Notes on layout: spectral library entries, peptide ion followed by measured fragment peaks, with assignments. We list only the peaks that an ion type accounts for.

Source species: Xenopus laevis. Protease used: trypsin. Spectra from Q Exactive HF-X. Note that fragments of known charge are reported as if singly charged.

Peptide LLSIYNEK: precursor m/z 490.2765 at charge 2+
mz 102.055 abund 1182 (imm(E))
mz 129.102 abund 7436 (y1-18)
mz 130.086 abund 1915 (y1-17)
mz 136.076 abund 6039 (imm(Y))
mz 147.113 abund 4416 (y1)
mz 199.180 abund 9823 (a2)
mz 227.175 abund 1900 (b2)
mz 258.145 abund 3950 (y2-18)
mz 276.155 abund 982 (y2)
mz 373.170 abund 991 (y3-17)
mz 390.195 abund 2619 (y3)
mz 407.155 abund 1039 (int. YNE)
mz 553.261 abund 4257 (y4)
mz 753.377 abund 9999 (y6)
mz 866.463 abund 1001 (y7)
How sure: high

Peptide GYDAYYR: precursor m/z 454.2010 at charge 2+
mz 112.087 abund 585 (imm(R-17))
mz 136.076 abund 9999 (imm(Y))
mz 158.092 abund 359 (y1-17)
mz 175.119 abund 3976 (y1)
mz 193.097 abund 7300 (a2)
mz 221.092 abund 1118 (b2)
mz 321.154 abund 760 (y2-17)
mz 336.118 abund 556 (b3)
mz 338.182 abund 691 (y2)
mz 501.245 abund 1466 (y3)
mz 572.281 abund 3018 (y4)
mz 687.309 abund 5833 (y5)
How sure: high